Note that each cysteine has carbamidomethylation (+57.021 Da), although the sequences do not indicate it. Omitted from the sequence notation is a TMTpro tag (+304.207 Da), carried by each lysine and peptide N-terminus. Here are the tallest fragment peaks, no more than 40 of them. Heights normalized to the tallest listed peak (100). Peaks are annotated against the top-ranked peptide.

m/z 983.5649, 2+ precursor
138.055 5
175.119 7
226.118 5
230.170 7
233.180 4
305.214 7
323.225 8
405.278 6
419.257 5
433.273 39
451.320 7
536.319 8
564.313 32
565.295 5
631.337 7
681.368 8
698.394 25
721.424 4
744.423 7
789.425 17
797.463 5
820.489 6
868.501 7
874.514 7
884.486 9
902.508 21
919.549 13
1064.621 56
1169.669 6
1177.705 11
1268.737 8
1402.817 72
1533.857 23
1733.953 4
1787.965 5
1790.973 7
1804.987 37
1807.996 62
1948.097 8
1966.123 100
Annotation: y_1 = 175.12; y_6 = 698.39; y_7 = 797.46; y_8 = 868.50; y_10 = 1064.62; y_11 = 1177.71; y_13 = 1402.82; y_14 = 1533.86; b_1 = 433.27; b_2 = 564.31; b_4 = 789.43; b_5 = 902.51; b_8 = 1169.67; b_9 = 1268.74; y_6-NH3 = 681.37; a_1 = 405.28; a_2 = 536.32; a_5 = 874.51; precursor = 1966.12; int(PQ) = 226.12; cleaved tag = 305.21
Possible peptides:
1) QMPQLPVAVPQQGLR - 99%
Modifications: only the fixed ones; Calculated monoisotopic mass: 1965.1154 Da; Precursor neutral mass: 1965.115 Da; Order taken from the database: P3-Q4, P6-V7, P10-L14

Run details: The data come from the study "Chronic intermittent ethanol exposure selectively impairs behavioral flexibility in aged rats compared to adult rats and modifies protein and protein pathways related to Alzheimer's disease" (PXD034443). Species sampled: Rattus norvegicus. Sample conditions: material: hippocampus; time: aged (70 weeks old at start); tmt mix: ethanol gavage and water gavage rats; fraction: 11. Digest: trypsin. Measurements were performed with Q Exactive HF as the instrument.